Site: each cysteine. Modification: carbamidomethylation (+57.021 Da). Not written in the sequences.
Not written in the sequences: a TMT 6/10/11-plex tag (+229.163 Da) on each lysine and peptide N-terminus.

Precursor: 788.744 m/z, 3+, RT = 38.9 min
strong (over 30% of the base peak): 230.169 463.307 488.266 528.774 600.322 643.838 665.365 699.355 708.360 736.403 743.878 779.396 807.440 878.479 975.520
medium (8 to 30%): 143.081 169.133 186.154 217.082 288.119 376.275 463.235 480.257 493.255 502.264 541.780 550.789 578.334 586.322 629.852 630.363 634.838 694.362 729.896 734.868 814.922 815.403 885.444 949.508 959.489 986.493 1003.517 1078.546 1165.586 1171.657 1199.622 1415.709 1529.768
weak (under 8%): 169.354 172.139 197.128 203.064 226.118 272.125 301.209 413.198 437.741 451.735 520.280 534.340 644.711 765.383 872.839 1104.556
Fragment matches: 143.081 is internal AA; 169.133 is internal PV-CO; 197.128 is internal PV; 203.064 is internal SD; 217.082 is internal SE; 230.169 is whole tag; 272.125 is internal PSS; 288.119 is internal SEA; 376.275 is y1; 451.735 is b6++; 463.307 is y2; 493.255 is b7-H2O++; 502.264 is b7++; 541.780 is b8-H2O++; 550.789 is b8++; 578.334 is y3; 600.322 is b9++; 634.838 is b10-H2O++; 643.838 is b10++; 665.365 is y4; 699.355 is b11-H2O++; 708.360 is b11++; 734.868 is b12-H2O++; 736.403 is y5; 743.878 is b12++; 779.396 is b13++; 807.440 is y6; 814.922 is b14++; 878.479 is y7; 885.444 is b6-NH3; 949.508 is y8; 975.520 is a7; 986.493 is b7-NH3; 1003.517 is b7; 1078.546 is y9; 1165.586 is y10; 1415.709 is b11
Best match: MRPSSNTPVSEAAAASDSK (0.99)
Mods: only the fixed ones | Elemental formula: C92[13C]8H168N26[15N]2O35S | Calculated monoisotopic mass: 2363.2157 Da | Bonds covered: 13 of 18 | Neutral mass: 2363.210 Da

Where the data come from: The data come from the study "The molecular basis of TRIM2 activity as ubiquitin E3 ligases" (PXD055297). Species in the dataset: Homo sapiens and Mus musculus. Recorded for this sample: method: TMT isobaric labelling, high pH reversed-phase fractionation, nanoLC-MS/MS DDA; fraction: fraction 10. Peptides were produced with trypsin as the protease. These are HCD spectra.